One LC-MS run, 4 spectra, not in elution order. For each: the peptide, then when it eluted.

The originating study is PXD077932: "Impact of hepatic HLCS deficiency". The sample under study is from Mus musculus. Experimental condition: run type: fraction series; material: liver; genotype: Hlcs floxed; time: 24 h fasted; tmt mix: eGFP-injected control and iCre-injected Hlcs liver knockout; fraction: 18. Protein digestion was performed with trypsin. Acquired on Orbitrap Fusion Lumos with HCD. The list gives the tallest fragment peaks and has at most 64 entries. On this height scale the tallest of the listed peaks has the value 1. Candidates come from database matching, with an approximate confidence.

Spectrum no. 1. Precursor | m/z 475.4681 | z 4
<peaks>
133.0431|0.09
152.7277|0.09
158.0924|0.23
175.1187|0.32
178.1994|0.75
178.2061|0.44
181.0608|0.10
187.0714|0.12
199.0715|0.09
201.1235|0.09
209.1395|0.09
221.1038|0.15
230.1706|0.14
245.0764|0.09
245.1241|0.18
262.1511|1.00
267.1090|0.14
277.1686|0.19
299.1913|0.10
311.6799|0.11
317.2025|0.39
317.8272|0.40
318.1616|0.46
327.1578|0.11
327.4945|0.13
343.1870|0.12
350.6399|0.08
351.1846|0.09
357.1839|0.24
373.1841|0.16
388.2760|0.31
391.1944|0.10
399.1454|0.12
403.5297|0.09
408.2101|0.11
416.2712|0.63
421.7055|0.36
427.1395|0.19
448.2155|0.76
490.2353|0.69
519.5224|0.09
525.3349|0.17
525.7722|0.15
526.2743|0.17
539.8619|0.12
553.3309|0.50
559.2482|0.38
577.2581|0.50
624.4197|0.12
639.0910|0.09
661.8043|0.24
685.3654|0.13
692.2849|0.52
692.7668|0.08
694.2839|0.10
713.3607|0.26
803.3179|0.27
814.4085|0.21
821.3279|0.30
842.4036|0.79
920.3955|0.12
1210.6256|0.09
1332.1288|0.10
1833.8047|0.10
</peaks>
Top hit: (+229.16)-SVHC(+57.02)EHVEDEGESR (0.99)
What each peak is:
262.1511: y2
842.4036: b5
448.2155: y4
490.2353: b6++
416.2712: b2
692.2849: y6
553.3309: b3
577.2581: y5
317.2025: b1
559.2482: y5-H2O
421.7055: b5++
175.1187: y1
388.2760: a2
821.3279: y7
803.3179: y7-H2O
713.3607: b4
357.1839: b4++
661.8043: b9++
158.0924: y1-NH3
814.4085: a5
277.1686: b3++
427.1395: int. HC(+57.02)E
245.1241: y2-NH3
525.3349: a3
373.1841: y3-H2O
230.1706: tag ion
267.1090: int. EH
685.3654: a4
327.4945: b6+++ 13C
187.0714: int. EG
920.3955: y8
327.1578: b6+++
391.1944: y3
245.0764: int. ED
133.0431: imm. C(cam)
RT (min): 17.8

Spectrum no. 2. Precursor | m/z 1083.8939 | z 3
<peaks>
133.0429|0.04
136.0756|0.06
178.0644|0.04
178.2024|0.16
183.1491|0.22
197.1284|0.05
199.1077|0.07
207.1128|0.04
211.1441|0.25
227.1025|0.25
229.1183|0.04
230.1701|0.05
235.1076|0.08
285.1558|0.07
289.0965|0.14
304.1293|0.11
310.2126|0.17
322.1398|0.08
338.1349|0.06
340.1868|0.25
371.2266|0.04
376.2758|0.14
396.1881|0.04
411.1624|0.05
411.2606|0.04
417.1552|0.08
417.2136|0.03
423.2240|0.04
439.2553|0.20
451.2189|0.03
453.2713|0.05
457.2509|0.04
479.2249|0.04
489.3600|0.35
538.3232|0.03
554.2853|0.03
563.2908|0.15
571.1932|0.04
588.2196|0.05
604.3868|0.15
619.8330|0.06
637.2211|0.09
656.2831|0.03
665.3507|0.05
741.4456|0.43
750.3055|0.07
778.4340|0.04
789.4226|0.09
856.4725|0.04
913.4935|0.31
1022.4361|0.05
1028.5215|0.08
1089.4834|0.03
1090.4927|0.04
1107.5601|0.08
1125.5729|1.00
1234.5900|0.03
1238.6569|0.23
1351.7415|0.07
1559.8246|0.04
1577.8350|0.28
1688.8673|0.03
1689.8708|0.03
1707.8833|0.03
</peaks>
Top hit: YASIC(+57.02)QQNGIVPIVEPEILPDGDHDLK(+229.16) (0.99)
What each peak is:
1125.5729: y8
741.4456: y4
489.3600: y2
913.4935: y6
1577.8350: y12
211.1441: int. PI
227.1025: int. EP
340.1868: int. PEI
1238.6569: y9
183.1491: int. PI-CO
439.2553: int. PIVE
310.2126: int. IVP
604.3868: y3
563.2908: y8++
376.2758: y1
289.0965: int. C(+57.02)Q
304.1293: b3-H2O
637.2211: int. PDGDHD
789.4226: y12++
1028.5215: y7
322.1398: b3
235.1076: b2
1107.5601: y8-H2O
417.1552: int. C(+57.02)QQ
1351.7415: y10
285.1558: int. NGI
199.1077: int. EP-CO
619.8330: y9++
136.0756: imm. Y
230.1701: tag ion
665.3507: int. PIVEPE
197.1284: int. VP
1022.4361: b9
453.2713: int. PEIL
207.1128: a2
457.2509: y6++
229.1183: int. VE
133.0429: imm. C(cam)
856.4725: y5
371.2266: y4++
1559.8246: y12-H2O
1689.8708: y13-H2O 13C
417.2136: b4-H2O
1234.5900: b11
554.2853: y8-H2O++
1688.8673: y13-H2O
RT (min): 66.2

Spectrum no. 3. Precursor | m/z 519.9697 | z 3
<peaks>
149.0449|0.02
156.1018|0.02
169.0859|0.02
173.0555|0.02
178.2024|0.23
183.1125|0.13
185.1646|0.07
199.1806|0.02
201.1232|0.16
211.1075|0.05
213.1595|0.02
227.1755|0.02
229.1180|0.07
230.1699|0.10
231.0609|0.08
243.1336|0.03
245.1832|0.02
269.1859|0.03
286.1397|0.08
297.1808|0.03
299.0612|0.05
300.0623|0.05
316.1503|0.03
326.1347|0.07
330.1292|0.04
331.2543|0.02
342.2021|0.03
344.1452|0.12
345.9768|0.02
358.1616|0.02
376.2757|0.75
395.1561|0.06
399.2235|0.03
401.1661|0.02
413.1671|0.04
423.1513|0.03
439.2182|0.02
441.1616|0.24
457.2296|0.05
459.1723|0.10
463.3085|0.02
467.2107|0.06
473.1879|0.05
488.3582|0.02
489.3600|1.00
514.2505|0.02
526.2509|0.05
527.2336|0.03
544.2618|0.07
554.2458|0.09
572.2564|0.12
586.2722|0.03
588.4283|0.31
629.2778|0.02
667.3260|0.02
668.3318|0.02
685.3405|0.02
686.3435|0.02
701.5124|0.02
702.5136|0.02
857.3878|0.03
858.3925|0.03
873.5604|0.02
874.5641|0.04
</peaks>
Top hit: EVDDLIGDIVLK(+229.16) (0.99)
What each peak is:
489.3600: y2
376.2757: y1
588.4283: y3
441.1616: b4-H2O
201.1232: a2
572.2564: b5
344.1452: b3
230.1699: tag ion
459.1723: b4
554.2458: b5-H2O
231.0609: int. DD
286.1397: int. IGD
326.1347: b3-H2O
185.1646: int. IV-CO
544.2618: a5
229.1180: b2
211.1075: b2-H2O
457.2296: int. DDLI
330.1292: int. VDD
342.2021: int. DLI
316.1503: a3
399.2235: int. DLIG
857.3878: b8
873.5604: y6
213.1595: int. IV
667.3260: b6-H2O
199.1806: int. LI-CO
701.5124: y4
685.3405: b6
245.1832: y2++
227.1755: int. LI
173.0555: int. GD
RT (min): 71.4

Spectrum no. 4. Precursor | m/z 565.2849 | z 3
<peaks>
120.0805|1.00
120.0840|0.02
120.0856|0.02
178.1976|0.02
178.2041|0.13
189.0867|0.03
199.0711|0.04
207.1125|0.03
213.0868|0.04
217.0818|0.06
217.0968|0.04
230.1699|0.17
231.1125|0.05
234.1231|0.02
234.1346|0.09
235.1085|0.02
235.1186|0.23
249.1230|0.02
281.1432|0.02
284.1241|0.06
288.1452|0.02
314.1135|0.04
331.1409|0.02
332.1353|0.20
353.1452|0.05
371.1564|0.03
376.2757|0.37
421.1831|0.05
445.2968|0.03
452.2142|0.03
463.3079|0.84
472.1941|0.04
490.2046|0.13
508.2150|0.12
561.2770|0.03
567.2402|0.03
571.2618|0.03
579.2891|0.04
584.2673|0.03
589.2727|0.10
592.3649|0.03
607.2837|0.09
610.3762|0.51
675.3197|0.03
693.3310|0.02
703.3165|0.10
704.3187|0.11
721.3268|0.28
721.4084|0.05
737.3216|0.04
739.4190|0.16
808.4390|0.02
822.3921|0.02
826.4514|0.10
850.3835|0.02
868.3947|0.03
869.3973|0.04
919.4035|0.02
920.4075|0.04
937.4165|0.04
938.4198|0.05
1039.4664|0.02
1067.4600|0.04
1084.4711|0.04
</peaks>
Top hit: HPDASVNFSEFSK(+229.16) (0.99)
What each peak is:
120.0805: imm. F
463.3079: y2
610.3762: y3
376.2757: y1
721.3268: b7
235.1186: b2
332.1353: b3-H2O
230.1699: tag ion
739.4190: y4
490.2046: b5-H2O
508.2150: b5
589.2727: b6-H2O
826.4514: y5
703.3165: b7-H2O
607.2837: b6
284.1241: int. PDA
217.0818: int. SE
721.4084: y4-H2O
421.1831: b4
937.4165: b9-H2O
213.0868: int. PD
217.0968: int. FS-H2O
579.2891: a6
199.0711: int. SE-H2O
1084.4711: b10
371.1564: int. PDAS
207.1125: int. FS-CO
189.0867: int. SE-CO
584.2673: int. PDASVN
445.2968: y2-H2O
868.3947: b8
592.3649: y3-H2O
693.3310: a7
850.3835: b8-H2O
808.4390: y5-H2O
235.1085: int. FS
RT (min): 53.3